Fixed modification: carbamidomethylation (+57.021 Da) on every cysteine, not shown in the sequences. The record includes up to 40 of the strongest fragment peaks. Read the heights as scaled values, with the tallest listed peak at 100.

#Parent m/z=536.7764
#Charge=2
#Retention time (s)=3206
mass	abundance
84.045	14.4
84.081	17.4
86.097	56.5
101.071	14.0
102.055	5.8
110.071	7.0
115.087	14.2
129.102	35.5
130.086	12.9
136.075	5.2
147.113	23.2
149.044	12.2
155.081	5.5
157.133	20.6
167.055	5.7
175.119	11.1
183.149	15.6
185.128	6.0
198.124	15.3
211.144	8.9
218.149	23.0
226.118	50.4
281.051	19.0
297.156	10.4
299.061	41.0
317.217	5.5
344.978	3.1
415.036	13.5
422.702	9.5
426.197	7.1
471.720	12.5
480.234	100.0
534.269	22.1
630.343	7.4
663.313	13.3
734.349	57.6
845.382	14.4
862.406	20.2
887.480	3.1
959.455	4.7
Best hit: IPQAEGCVAK (firm)
PTMs: only the fixed ones; Monoisotopic mass: 1071.5383 Da; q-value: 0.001; Order not shown by the fragments: G6-C7
Assigned peaks: 480.234 -> y9 2+; 734.349 -> y7; 86.097 -> imm L/I; 226.118 -> internal PQ; 129.102 -> y1-H2O; 147.113 -> y1; 218.149 -> y2; 534.269 -> y5; 862.406 -> y8; 84.081 -> imm K-NH3; 183.149 -> a2; 198.124 -> internal PQ-CO; 84.045 -> imm E-H2O; 845.382 -> y8-NH3; 101.071 -> imm Q; 663.313 -> y6; 130.086 -> y1-NH3; 471.720 -> y9-NH3 2+; 297.156 -> internal PQA; 422.702 -> y8-H2O 2+; 211.144 -> b2; 426.197 -> internal PQAE; 102.055 -> imm E; 317.217 -> y3; 959.455 -> y9

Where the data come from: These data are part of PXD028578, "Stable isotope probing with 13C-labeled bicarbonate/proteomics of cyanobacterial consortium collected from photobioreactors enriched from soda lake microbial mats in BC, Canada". Species of origin: Phormidium sp. OSCR. Cell pellets lysed in SDT buffer with bead beating and heating; FASP tryptic digestion; nanoLC on 50 cm PepMap C18 column, 260 min gradient, Q Exactive Plus Orbitrap; 13C/12C of peptides by Calis-p. Proteolytic enzyme: trypsin. Fragmentation was carried out by HCD.